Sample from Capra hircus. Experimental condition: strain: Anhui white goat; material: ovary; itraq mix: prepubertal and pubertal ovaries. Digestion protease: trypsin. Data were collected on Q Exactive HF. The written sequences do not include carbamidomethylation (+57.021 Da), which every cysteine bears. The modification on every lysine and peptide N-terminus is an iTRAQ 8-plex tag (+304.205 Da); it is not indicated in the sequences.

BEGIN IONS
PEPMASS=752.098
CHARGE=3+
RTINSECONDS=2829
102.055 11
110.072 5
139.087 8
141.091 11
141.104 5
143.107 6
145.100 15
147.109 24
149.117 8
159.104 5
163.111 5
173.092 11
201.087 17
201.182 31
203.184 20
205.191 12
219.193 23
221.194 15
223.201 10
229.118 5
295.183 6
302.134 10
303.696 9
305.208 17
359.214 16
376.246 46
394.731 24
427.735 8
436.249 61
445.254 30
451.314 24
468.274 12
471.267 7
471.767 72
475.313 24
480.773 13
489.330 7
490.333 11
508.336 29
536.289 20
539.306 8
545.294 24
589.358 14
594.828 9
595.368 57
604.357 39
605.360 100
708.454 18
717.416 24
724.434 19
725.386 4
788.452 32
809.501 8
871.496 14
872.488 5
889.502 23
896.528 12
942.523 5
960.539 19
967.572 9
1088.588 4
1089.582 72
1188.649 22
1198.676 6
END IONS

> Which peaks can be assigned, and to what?
451.314 y1 +K, 508.336 y2 +G, 595.368 y3 +S, 708.454 y4 +I, 809.501 y5 +T, 896.528 y6 +S, 967.572 y7 +A, 376.246 b1 +A, 475.313 b2 +V, 589.358 b3 +N, 717.416 b4 +Q, 788.452 b5 +A, 889.502 b6 +T, 960.539 b7 +A, 1089.582 b8 +E, 1188.649 b9 +V, 871.496 b6-H2O, 872.488 b6-NH3, 942.523 b7-H2O, 302.134 internal TAE, 102.055 immonium E, 305.208 cleaved tag

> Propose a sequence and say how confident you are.
AVNQATAEVVASTISGK, near certain, 99%

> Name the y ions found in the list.
y1, y2, y3, y4, y5, y6 and y7.

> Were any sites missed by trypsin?
Missed cleavages: none.

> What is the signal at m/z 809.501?
The peak at m/z 809.501 is assigned to y5, which represents the last 5 residues (TISGK), charge 1+.

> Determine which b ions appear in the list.
b1, b2, b3, b4, b5, b6, b7, b8 and b9.